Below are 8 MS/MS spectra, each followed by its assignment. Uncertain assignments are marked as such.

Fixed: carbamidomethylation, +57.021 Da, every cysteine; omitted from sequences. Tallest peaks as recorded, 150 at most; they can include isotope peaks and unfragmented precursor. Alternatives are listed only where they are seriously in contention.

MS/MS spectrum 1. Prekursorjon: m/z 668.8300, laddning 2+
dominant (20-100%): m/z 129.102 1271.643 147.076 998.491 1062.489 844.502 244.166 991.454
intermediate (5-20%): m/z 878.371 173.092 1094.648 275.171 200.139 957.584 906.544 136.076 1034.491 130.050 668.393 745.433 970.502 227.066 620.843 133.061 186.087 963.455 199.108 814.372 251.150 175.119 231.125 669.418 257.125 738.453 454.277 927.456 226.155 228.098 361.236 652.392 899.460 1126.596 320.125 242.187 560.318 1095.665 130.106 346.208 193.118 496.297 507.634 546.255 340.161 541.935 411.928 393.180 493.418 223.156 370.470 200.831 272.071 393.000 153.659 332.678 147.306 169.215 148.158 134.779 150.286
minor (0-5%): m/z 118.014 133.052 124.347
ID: EDM[Oxidation]TRAASIAKQ
Chance of being right: 85%
Competing matches: none
Molecular formula: C53H93N17O21S
Mass error: +0.1 ppm
Cleavages seen: 5 of 11
Observed mass: 1335.645 Da
Marked peaks:
147.076  y(1)
275.171  y(2)
346.208  y(3)
844.502  y(8)
878.371  b(8)
991.454  b(9)
1062.489  b(10)
130.050  y(1)-NH3
227.066  b(2)-H2O
814.372  b(8)-CH4SO
927.456  b(9)-CH4SO
998.491  b(10)-CH4SO
963.455  a(9)
1034.491  a(10)

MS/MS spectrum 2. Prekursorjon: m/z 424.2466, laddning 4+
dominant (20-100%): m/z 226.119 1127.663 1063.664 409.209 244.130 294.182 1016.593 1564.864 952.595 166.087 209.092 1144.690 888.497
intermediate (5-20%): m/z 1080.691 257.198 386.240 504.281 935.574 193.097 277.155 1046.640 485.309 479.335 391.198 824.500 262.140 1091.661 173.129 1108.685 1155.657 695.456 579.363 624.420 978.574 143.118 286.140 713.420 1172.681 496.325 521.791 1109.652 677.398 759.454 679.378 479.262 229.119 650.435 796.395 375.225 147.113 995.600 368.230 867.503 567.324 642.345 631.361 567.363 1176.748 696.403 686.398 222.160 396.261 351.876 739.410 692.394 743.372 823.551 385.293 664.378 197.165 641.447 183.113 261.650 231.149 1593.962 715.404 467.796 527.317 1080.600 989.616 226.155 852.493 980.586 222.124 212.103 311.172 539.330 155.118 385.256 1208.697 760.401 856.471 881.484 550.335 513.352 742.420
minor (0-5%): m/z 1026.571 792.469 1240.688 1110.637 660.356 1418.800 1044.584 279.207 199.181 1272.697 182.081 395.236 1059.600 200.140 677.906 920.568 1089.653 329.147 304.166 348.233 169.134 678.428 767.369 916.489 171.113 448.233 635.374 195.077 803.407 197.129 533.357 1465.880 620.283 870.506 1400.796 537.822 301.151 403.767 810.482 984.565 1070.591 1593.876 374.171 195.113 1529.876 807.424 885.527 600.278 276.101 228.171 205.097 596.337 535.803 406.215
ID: KKKQM[Oxidation]VKDGLLDKF
Chance of being right: 99%
Competing matches: none
Molecular formula: C76H132N20O21S
Mass error: -1.4 ppm
Cleavages seen: 11 of 13
Observed mass: 1692.957 Da
Marked peaks:
166.087  y(1)
294.182  y(2)
409.209  y(3)
261.650  y(4)++
635.374  y(5)
692.394  y(6)
807.424  y(7)
257.198  b(2)
385.293  b(3)
513.352  b(4)
759.454  b(6)
1059.600  b(9)
1172.681  b(10)
1400.796  b(12)
277.155  y(2)-NH3
391.198  y(3)-H2O
504.281  y(4)-H2O
496.325  b(4)-NH3
695.456  b(6)-CH4SO
823.551  b(7)-CH4SO
984.565  b(8)-H2O
995.600  b(9)-CH4SO
521.791  b(9)-NH3++
1108.685  b(10)-CH4SO
1155.657  b(10)-NH3
1144.690  a(10)
286.140  int(DGL)
301.151  int(KDG)
385.256  int(KKQ)

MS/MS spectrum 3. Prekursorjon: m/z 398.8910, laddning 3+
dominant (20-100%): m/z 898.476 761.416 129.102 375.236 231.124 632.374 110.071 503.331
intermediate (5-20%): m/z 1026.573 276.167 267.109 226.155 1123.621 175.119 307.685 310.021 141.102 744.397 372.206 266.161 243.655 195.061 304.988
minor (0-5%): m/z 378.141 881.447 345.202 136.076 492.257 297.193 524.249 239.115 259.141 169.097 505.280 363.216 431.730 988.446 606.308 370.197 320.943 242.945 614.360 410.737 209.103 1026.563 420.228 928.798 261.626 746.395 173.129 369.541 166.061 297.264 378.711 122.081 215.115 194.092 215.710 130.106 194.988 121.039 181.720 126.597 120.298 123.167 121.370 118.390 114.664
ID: APKHEEKVTR
Chance of being right: 99%
Competing matches: none
Molecular formula: C51H87N17O16
Mass error: -0.4 ppm
Cleavages seen: 9 of 9
Observed mass: 1193.651 Da
Marked peaks:
175.119  y(1)
276.167  y(2)
375.236  y(3)
503.331  y(4)
632.374  y(5)
761.416  y(6)
898.476  y(7)
1026.573  y(8)
1123.621  y(9)
169.097  b(2)
297.193  b(3)
259.141  y(2)-NH3
243.655  y(4)-NH3++
614.360  y(5)-H2O
307.685  y(5)-H2O++
744.397  y(6)-NH3
372.206  y(6)-H2O++
881.447  y(7)-NH3
505.280  y(8)-NH3++
141.102  a(2)
226.155  int(PK)
239.115  int(HE-CO)
266.161  int(KH)
267.109  int(HE)
363.216  int(PKH)
492.257  int(PKHE)
524.249  int(KHEE)
110.071  H immonium

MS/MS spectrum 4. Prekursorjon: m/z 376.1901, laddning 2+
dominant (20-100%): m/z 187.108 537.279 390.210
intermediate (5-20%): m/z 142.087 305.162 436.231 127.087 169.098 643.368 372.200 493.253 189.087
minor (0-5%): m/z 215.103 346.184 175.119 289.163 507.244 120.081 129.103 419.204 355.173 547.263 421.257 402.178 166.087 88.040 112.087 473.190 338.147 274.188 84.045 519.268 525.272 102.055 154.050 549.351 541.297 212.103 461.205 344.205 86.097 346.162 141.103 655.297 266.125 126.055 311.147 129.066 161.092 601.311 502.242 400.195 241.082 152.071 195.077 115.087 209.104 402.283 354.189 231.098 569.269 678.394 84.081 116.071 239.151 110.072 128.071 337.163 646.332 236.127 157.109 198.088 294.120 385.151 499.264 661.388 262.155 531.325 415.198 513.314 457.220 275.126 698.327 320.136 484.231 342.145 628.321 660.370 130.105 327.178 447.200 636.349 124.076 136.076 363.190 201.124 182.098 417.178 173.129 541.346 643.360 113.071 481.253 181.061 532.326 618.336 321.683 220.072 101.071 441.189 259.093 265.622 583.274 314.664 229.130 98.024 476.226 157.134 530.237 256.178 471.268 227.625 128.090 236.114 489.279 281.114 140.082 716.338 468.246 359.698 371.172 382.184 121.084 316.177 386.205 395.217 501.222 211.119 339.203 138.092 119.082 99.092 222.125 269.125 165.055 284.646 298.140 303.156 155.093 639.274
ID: VDFAGSR
Chance of being right: 75%
Competing matches: none
Observed mass: 750.366 Da
Marked peaks:
175.119  y(1)
262.155  y(2)
390.210  y(4)
537.279  y(5)
215.103  b(2)
157.109  y(1)-H2O
372.200  y(4)-H2O
519.268  y(5)-H2O
415.198  b(4)-H2O
187.108  a(2)
101.071  int(AG-CO)
129.066  int(AG)
88.040  D immonium
112.087  R-NH3 immonium
120.081  F immonium
121.084  F immonium 13C

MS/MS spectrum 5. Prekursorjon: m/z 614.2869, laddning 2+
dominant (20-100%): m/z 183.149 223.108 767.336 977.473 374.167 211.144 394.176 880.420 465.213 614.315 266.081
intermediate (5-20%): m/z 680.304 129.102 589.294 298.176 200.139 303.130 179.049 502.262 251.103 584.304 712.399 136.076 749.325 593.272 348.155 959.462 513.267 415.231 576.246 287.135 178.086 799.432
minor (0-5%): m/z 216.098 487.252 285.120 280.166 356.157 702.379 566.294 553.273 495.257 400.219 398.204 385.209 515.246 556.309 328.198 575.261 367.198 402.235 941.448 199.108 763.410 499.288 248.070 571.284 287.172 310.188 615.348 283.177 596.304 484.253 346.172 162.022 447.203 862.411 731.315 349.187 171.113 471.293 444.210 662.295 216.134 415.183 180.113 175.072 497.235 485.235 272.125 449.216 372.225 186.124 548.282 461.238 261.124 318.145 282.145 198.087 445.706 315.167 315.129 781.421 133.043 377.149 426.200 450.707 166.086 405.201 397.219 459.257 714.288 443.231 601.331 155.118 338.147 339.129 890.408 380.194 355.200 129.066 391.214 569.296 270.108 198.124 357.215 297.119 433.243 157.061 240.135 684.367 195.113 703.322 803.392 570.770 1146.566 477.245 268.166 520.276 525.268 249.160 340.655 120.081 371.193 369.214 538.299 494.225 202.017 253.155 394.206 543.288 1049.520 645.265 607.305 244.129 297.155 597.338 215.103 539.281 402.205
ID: SYPISSQAKSC
Chance of being right: 99%
Competing matches: none
Molecular formula: C51H82N14O19S
Mass error: -0.7 ppm
Cleavages seen: 10 of 10
Observed mass: 1226.559 Da
Marked peaks:
179.049  y(1)
266.081  y(2)
394.176  y(3)
465.213  y(4)
593.272  y(5)
680.304  y(6)
340.655  y(6)++
767.336  y(7)
880.420  y(8)
977.473  y(9)
570.770  y(10)++
251.103  b(2)
348.155  b(3)
461.238  b(4)
1049.520  b(10)
525.268  b(10)++
248.070  y(2)-H2O
377.149  y(3)-NH3
447.203  y(4)-H2O
575.261  y(5)-H2O
576.246  y(5)-NH3
662.295  y(6)-H2O
749.325  y(7)-H2O
862.411  y(8)-H2O
959.462  y(9)-H2O
443.231  b(4)-H2O
223.108  a(2)
433.243  a(4)
157.061  int(SS-H2O)
175.072  int(SS)
183.149  int(PI-CO)
198.087  int(SQ-H2O)
198.124  int(KS-H2O)
200.139  int(AK)
211.144  int(PI)
216.098  int(SQ)
216.134  int(KS)
261.124  int(YP)
280.166  int(PIS-H2O)
285.120  int(SSQ-H2O)
287.135  int(SQA)
287.172  int(AKS)
298.176  int(PIS)
303.130  int(SSQ)
328.198  int(QAK)
374.167  int(SSQA)
385.209  int(PISS)
415.231  int(SQAK)
513.267  int(PISSQ)
584.304  int(PISSQA)
133.043  C(cam) immonium
136.076  Y immonium

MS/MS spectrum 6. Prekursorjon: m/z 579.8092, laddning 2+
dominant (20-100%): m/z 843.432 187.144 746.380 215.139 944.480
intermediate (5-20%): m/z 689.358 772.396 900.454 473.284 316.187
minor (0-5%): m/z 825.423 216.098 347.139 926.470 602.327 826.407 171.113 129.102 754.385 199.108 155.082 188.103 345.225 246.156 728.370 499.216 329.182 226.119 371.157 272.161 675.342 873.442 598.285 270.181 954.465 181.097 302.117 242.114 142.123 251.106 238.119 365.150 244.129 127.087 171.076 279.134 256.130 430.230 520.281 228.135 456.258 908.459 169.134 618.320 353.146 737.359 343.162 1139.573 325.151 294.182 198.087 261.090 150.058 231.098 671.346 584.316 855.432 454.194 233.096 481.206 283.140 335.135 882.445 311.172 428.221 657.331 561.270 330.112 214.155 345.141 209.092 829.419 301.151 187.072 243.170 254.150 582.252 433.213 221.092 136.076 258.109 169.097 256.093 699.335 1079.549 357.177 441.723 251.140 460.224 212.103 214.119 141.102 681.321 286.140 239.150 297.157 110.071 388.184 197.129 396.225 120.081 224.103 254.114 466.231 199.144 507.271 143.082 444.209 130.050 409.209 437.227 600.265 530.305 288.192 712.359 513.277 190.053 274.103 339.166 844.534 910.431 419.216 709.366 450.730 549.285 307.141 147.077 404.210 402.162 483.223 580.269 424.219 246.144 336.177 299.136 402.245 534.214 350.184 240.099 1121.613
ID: TITPGSEQVRA
Chance of being right: 99%
Competing matches: none
Molecular formula: C48H83N15O18
Mass error: -0.2 ppm
Cleavages seen: 8 of 10
Observed mass: 1157.604 Da
Marked peaks:
246.156  y(2)
345.225  y(3)
473.284  y(4)
602.327  y(5)
689.358  y(6)
746.380  y(7)
843.432  y(8)
944.480  y(9)
215.139  b(2)
316.187  b(3)
456.258  y(4)-NH3
584.316  y(5)-H2O
671.346  y(6)-H2O
336.177  y(6)-H2O++
728.370  y(7)-H2O
825.423  y(8)-H2O
826.407  y(8)-NH3
926.470  y(9)-H2O
520.281  y(10)-H2O++
197.129  b(2)-H2O
187.144  a(2)
288.192  a(3)
127.087  int(PG-CO)
155.082  int(PG)
171.113  int(TP-CO)
181.097  int(TP-H2O)
199.108  int(TP)
224.103  int(PGS-H2O)
228.135  int(QV)
238.119  int(TPG-H2O)
240.099  int(EQ-H2O)
242.114  int(PGS)
256.093  int(GSE-H2O)
256.130  int(TPG)
258.109  int(EQ)
274.103  int(GSE)
339.166  int(EQV-H2O)
343.162  int(TPGS)
345.141  int(SEQ)
357.177  int(EQV)
371.157  int(PGSE)
402.162  int(GSEQ)
444.209  int(SEQV)
499.216  int(PGSEQ)
513.277  int(EQVR)
598.285  int(PGSEQV)

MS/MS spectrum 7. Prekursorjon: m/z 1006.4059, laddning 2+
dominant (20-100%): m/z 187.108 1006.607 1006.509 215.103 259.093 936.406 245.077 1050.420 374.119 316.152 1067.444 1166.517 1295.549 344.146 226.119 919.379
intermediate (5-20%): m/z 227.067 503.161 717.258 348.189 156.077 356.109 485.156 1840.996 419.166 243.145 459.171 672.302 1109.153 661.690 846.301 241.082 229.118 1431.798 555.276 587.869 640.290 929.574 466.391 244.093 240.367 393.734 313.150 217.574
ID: DVEDEEEVMSENGSNKSN
Chance of being right: 90%
Competing matches: none
Molecular formula: C77H122N22O39S
Mass error: +0.6 ppm
Cleavages seen: 8 of 17
Observed mass: 2010.797 Da
Marked peaks:
348.189  y(3)
936.406  y(9)
1067.444  y(10)
1166.517  y(11)
1295.549  y(12)
215.103  b(2)
344.146  b(3)
459.171  b(4)
717.258  b(6)
846.301  b(7)
919.379  y(9)-NH3
1050.420  y(10)-NH3
187.108  a(2)
316.152  a(3)
227.067  int(ED-H2O)
229.118  int(VE)
241.082  int(EE-H2O)
243.145  int(NK)
244.093  int(EN)
245.077  int(ED)
259.093  int(EE)
356.109  int(EDE-H2O)
374.119  int(EDE)
503.161  int(EDEE)

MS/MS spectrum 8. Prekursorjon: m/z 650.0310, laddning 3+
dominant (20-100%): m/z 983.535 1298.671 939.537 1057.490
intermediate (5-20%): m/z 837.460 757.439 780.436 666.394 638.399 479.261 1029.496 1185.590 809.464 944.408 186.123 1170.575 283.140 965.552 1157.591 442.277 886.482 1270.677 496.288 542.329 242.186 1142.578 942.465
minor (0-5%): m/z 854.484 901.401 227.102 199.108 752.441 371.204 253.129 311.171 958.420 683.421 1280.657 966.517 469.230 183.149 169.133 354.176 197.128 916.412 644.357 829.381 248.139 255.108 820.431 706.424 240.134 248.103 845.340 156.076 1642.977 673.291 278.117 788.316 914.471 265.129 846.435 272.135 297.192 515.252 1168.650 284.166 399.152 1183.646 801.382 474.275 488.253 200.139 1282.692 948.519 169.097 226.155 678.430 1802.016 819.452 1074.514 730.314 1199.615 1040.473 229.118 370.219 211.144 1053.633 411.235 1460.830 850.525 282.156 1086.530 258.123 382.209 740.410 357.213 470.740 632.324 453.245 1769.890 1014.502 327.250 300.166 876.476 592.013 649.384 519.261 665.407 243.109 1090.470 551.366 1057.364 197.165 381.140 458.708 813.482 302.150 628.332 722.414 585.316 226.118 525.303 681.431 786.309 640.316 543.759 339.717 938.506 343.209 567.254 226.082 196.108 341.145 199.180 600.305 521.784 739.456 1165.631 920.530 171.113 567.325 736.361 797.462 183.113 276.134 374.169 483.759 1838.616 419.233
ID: DRVVPVNGKPEIRPIMQ
Chance of being right: 99%
Competing matches: none
Molecular formula: C85H146N26O24S
Mass error: -0.6 ppm
Cleavages seen: 13 of 16
Observed mass: 1947.071 Da
Marked peaks:
278.117  y(2)
488.253  y(4)
644.357  y(5)
757.439  y(6)
886.482  y(7)
983.535  y(8)
1168.650  y(10)
1282.692  y(11)
272.135  b(2)
371.204  b(3)
567.325  b(5)
284.166  b(5)++
666.394  b(6)
780.436  b(7)
837.460  b(8)
419.233  b(8)++
965.552  b(9)
1460.830  b(13)
1802.016  b(16)
740.410  y(6)-NH3
483.759  y(8)-NH3++
255.108  b(2)-NH3
354.176  b(3)-NH3
453.245  b(4)-NH3
382.209  b(7)-NH3++
819.452  b(8)-H2O
820.431  b(8)-NH3
948.519  b(9)-NH3
474.275  b(9)-H2O++
343.209  a(3)
638.399  a(6)
752.441  a(7)
809.464  a(8)
300.166  int(NGK)
311.171  int(PVN)
496.288  int(PEIR)
706.424  int(PEIRPI)

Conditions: The sample is from Caenorhabditis elegans. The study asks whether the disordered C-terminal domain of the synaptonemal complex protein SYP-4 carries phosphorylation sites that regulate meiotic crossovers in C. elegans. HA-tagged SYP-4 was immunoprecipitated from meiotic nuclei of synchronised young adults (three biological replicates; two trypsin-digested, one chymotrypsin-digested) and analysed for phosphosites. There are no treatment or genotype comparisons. Enzymatic digestion was performed using chymotrypsin.